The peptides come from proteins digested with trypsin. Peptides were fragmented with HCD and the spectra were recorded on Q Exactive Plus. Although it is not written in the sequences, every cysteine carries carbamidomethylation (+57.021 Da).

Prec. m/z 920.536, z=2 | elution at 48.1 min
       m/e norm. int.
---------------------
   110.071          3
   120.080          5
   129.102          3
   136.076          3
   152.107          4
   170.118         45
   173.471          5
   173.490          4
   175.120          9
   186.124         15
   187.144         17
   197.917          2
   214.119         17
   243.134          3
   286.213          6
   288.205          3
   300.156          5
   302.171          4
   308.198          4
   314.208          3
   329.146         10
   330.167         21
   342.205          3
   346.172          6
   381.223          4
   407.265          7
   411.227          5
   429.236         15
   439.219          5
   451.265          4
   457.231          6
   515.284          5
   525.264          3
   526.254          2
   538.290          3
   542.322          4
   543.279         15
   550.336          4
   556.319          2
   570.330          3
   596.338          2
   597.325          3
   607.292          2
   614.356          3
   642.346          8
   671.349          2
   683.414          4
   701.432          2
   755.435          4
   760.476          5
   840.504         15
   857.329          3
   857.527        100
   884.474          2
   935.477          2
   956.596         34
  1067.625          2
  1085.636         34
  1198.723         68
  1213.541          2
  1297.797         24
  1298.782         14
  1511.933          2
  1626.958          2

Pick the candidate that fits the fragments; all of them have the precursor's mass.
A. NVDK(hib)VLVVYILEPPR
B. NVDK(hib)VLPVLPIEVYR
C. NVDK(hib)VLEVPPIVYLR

C, sequence NVDK(hib)VLEVPPIVYLR. Ion matches (b and y): 11 for A, 11 for B and 18 for C.

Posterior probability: 90%
Explained peaks:
* 136.08 = Imm-Y
* 175.12 = y_1
* 186.12 = a_2
* 214.12 = b_2
* 243.13 = internal-LE
* 286.21 = internal-K(hib)V-CO
* 288.21 = y_2
* 302.17 = internal-DK(hib)-CO
* 308.20 = internal-PPI
* 314.21 = internal-K(hib)V
* 329.15 = b_3
* 330.17 = internal-DK(hib)
* 342.21 = internal-VLE
* 407.27 = internal-VPPI
* 429.24 = internal-VDK(hib)
* 451.27 = y_3
* 515.28 = a_4
* 525.26 = b_4-H2O
* 526.25 = b_4-NH3
* 542.32 = internal-DK(hib)VL
* 543.28 = b_4
* 550.34 = y_4
* 570.33 = internal-PPIVY
* 614.36 = a_5
* 642.35 = b_5
* 683.41 = internal-PPIVYL
* 755.44 = b_6
* 760.48 = y_6
* 840.50 = y_7-NH3
* 857.53 = y_7
* 884.47 = b_7
* 956.60 = y_8
* 1067.63 = y_9-H2O
* 1085.64 = y_9
* 1198.72 = y_10
* 1297.80 = y_11
* 1511.93 = y_12
* 1626.96 = y_13